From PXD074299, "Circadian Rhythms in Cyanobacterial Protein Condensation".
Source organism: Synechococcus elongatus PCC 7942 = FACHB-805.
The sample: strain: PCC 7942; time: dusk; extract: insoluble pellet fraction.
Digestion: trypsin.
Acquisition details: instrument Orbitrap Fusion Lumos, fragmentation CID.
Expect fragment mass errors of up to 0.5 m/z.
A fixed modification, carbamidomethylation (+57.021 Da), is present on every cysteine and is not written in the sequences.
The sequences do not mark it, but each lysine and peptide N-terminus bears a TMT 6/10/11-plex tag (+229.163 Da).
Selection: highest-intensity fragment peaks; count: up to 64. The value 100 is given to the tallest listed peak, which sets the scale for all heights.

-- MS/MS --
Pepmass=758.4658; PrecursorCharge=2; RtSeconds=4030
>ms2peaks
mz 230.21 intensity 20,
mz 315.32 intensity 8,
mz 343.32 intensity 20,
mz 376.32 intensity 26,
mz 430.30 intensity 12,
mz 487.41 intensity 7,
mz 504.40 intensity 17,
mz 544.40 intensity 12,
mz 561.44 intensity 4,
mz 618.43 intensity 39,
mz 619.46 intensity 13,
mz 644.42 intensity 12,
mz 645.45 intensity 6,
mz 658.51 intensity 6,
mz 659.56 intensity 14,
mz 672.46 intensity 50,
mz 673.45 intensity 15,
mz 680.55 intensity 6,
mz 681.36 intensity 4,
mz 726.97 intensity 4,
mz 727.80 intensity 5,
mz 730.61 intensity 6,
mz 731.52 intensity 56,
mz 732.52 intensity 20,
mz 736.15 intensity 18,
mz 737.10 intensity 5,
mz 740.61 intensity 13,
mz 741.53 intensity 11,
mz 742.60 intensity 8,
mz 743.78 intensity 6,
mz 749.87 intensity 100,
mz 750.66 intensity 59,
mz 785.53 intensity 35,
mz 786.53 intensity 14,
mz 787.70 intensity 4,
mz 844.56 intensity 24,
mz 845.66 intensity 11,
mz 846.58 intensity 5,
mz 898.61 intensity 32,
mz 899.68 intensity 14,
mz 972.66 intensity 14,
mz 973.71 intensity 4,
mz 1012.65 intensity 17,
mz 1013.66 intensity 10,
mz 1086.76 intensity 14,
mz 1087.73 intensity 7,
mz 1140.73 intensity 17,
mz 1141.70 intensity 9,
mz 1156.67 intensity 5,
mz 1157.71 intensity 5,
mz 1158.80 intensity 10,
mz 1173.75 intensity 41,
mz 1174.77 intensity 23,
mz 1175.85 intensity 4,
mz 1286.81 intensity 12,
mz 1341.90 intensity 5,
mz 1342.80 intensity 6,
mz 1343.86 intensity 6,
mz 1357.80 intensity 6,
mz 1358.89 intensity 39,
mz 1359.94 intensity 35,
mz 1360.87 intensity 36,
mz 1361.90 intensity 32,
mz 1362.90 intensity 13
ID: LSNQILNQK (99%)
Mods: only the fixed ones | Calculated monoisotopic mass: 1514.9186 Da | Matched intensity: 63%
Peak labels:
y1: 376.32
y2: 504.40
y3: 618.43
y4: 731.52
y5: 844.56
y6: 972.66
y7: 1086.76
y8: 1173.75
b1: 343.32
b2: 430.30
b3: 544.40
b4: 672.46
b5: 785.53
b6: 898.61
b7: 1012.65
b8: 1140.73
y2-NH3: 487.41
y8-NH3: 1156.67
a1: 315.32
a4: 644.42
p-H2O++: 749.87
y3 13C: 619.46
b4 13C: 673.45
y4 13C: 732.52
b5 13C: 786.53
y5 13C: 845.66
b6 13C: 899.68
y6 13C: 973.71
b7 13C: 1013.66
y7 13C: 1087.73
b8 13C: 1141.70
y8-NH3 13C: 1157.71
y8 13C: 1174.77